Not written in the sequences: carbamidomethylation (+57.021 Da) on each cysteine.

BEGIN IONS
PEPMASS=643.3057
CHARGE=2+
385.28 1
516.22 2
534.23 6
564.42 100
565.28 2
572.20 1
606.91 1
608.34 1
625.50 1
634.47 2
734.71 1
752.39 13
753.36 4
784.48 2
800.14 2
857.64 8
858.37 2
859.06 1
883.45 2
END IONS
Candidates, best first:
  SAPFMPDAFFR (probable, 90%)
Chemical formula: C61H84N14O15S
Calculated monoisotopic mass: 1284.5961 Da
Neutral mass: 1284.597 Da
Peak identities: 564.42 y9++ | 752.39 y6+ | 534.23 b5+ | 753.36 y6+ isotope | 883.45 y7+

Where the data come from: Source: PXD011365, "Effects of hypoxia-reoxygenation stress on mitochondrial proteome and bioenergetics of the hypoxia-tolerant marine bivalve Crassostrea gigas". Sampled organism(s): Magallana gigas. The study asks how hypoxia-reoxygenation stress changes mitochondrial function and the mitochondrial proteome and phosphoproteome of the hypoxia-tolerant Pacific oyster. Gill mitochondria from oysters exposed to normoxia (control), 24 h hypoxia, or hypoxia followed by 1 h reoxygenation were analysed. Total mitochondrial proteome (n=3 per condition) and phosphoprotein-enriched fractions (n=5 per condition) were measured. Sample details: material: gill mitochondria; extract: phosphoprotein-enriched mitochondrial proteins. Proteins were digested with trypsin. Fragments were measured at unit resolution, so match them within 0.5 m/z.